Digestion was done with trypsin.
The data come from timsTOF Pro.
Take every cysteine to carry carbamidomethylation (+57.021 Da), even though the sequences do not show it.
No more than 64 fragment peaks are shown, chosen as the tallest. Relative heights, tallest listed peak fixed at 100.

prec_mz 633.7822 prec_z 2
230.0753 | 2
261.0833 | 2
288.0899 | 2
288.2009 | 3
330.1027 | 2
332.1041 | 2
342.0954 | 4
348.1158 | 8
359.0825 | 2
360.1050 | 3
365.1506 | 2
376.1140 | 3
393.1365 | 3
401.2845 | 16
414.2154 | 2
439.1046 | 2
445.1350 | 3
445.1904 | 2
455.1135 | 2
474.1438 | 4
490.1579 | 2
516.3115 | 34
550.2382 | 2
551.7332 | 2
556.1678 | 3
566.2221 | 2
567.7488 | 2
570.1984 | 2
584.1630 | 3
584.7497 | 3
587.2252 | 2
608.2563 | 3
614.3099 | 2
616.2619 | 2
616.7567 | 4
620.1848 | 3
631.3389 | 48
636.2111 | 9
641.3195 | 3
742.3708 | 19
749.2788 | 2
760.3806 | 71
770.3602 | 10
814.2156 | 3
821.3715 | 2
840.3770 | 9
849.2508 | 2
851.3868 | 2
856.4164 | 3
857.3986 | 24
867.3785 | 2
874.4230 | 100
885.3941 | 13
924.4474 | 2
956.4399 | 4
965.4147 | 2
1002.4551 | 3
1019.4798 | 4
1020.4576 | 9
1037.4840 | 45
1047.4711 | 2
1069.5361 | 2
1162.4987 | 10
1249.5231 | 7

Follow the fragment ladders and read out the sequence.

The precursor ion (m/z 633.7822, charge 2+) has a neutral mass of 1265.550 Da.

y-ion ladder, read starting at the C-terminus, from H2O plus a proton (19.018):
y2 288.2009: +269.1831 = a gap that fits L/I + R (order open)
y3 401.2845: +113.0836 = L/I
y4 516.3115: +115.0270 = D
y5 631.3389: +115.0274 = D
y6 760.3806: +129.0417 = E
y7 874.4230: +114.0424 = N
y8 1037.4840: +163.0610 = Y
From the last y ion up to MH+: 229.07 = a gap that fits D + N (order open)

Beginning at a proton (1.007), read the b ions from the N-terminus:
b2 230.0753: +229.0680 = a gap that fits D + N (order open)
b3 393.1365: +163.0612 = Y

So far the sequence reads [gap 229.0680]YNEDDL[gap 269.1831], with masses in place of the unread parts. Each L may be isoleucine.

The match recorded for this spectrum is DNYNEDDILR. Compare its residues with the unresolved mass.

229.0680: DN, 229.070 by calculation
269.1831: LR, 269.185 by calculation
Peptide mass: 1265.552 Da (calculated).

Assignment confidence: high
Matched peaks:
- y2+, 288.2009
- y3+, 401.2845
- y4+, 516.3115
- y5+, 631.3389
- y6+, 760.3806
- y7+, 874.4230
- y8+, 1037.4840
- b2+, 230.0753
- b3+, 393.1365
- y5-NH3+, 614.3099
- y6-H2O+, 742.3708
- y7-H2O+, 856.4164
- y7-NH3+, 857.3986
- y8-H2O+, 1019.4798
- y8-NH3+, 1020.4576
- y9-NH3++, 567.7488
- b3-NH3+, 376.1140
- b4-NH3+, 490.1579
- b7-NH3+, 849.2508
- int. NEDD, 474.1438